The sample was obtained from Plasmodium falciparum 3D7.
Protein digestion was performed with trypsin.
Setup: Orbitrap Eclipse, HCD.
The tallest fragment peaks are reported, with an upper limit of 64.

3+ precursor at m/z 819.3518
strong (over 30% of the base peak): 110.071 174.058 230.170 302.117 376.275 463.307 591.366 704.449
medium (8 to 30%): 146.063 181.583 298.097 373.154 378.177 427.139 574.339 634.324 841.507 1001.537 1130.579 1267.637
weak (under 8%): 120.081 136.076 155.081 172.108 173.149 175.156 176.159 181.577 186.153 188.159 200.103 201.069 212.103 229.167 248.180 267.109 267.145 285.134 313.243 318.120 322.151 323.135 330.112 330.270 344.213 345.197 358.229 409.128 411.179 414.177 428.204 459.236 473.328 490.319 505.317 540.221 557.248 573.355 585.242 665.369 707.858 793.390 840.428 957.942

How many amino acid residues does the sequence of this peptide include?
18 residues.

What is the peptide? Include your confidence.
(ac)-MQAAS(ph)MEGNFHEC(cam)HIQSK(tmt) (prob. 99%)

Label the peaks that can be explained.
110.071: imm(H)
120.081: imm(F)
146.063: a1
172.108: internal-QA-CO
174.058: b1
200.103: internal-QA
230.170: intact tag
267.109: internal-HE
285.134: internal-FH
298.097: internal-C(cam)H
302.117: b2
344.213: y4-NH3++
373.154: b3
376.275: y1
409.128: internal-HEC(cam)-H2O
411.179: internal-C(cam)HI
414.177: internal-FHE
427.139: internal-HEC(cam)
463.307: y2
540.221: internal-EC(cam)HI
573.355: y3-H2O
574.339: y3-NH3
591.366: y3
634.324: y8++
704.449: y4
707.858: y9++
793.390: y11++
841.507: y5
957.942: y14-H3PO4++
1001.537: y6
1130.579: y7
1267.637: y8

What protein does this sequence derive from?
Major facilitator superfamily domain-containing protein, putative (PF3D7_1203400, Q8I611), residues 1 to 18.